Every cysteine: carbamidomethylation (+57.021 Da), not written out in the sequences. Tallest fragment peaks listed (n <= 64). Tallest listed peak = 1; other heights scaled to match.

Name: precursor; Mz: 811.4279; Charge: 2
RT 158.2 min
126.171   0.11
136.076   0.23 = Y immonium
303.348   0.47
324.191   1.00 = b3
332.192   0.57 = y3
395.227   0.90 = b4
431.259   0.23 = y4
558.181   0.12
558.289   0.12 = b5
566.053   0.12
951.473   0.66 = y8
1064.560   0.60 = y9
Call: [Gln->pyro-Glu]-QIVAYLDEYIVGQK - probable, 90%
Elemental formula: C76H116N16O23
Monoisotopic mass: 1620.8399 Da
Explained intensity: 84%
Cleavages seen: 6 of 13
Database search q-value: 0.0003
Stretches of unproven order: Q1-V3, D7-I10, G12-K14

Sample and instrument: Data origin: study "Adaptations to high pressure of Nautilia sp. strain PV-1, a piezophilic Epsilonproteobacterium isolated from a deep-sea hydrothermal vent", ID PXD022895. Species of origin: Nautilia sp. PV-1. Sample details: strain: PV-1; material: cells; genome: NZ_CP026530. Protease: trypsin. The measurements were made on Q Exactive HF.